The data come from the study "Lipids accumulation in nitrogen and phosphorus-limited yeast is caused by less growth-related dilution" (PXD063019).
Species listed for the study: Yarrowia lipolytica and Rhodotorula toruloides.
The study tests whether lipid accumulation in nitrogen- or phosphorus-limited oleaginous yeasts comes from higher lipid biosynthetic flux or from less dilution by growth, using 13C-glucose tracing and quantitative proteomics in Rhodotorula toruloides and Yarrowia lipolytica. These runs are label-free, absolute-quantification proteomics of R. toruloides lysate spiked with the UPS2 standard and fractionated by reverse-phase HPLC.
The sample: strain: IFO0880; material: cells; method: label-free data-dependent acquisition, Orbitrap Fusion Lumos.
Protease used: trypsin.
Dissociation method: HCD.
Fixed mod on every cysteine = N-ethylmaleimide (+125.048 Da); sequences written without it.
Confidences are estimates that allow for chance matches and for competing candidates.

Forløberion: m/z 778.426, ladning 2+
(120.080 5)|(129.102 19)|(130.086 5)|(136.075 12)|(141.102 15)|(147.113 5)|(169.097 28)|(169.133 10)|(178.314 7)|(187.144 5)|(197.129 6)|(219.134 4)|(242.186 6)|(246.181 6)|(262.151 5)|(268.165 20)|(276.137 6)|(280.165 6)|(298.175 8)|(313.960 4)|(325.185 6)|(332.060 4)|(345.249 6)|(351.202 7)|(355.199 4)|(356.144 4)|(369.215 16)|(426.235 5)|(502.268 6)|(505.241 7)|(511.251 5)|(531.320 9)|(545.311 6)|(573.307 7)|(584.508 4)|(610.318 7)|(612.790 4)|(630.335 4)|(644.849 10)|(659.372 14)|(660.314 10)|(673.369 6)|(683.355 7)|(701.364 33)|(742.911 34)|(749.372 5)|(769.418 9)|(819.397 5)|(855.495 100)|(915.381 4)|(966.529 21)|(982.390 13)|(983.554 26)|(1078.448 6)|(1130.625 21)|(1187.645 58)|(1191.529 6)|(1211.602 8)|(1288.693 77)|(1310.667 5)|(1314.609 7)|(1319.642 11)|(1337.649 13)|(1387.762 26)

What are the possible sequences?
APVTGFQPVQGEVVK
Conf.: very strong, 99%

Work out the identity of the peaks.
F immonium at 120.080; y1-H2O at 129.102; y1-NH3 at 130.086; a2 at 141.102; y1 at 147.113; b2 at 169.097; PV-CO internal at 169.133; PV internal at 197.129; y2 at 246.181; b3 at 268.165; FQ internal at 276.137; PVT-H2O internal at 280.165; PVT internal at 298.175; QPV internal at 325.185; y3 at 345.249; b4-H2O at 351.202; PVTG internal at 355.199; b4 at 369.215; b5 at 426.235; PVTGF internal at 502.268; PVQGE internal at 511.251; y5 at 531.320; a6 at 545.311; b6 at 573.307; PVQGEV internal at 610.318; y12^2 at 644.849; y6 at 659.372; a7 at 673.369; b7-H2O at 683.355; b7 at 701.364; y14^2 at 742.911; precursor-H2O^2 at 769.418; y8 at 855.495; y9-NH3 at 966.529; y9 at 983.554; y10 at 1130.625; y11 at 1187.645; b12 at 1211.602; y12 at 1288.693; b13 at 1310.667; y13 at 1387.762

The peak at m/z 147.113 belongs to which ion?
m/z 147.113: y1, the last residue (K), charge 1+.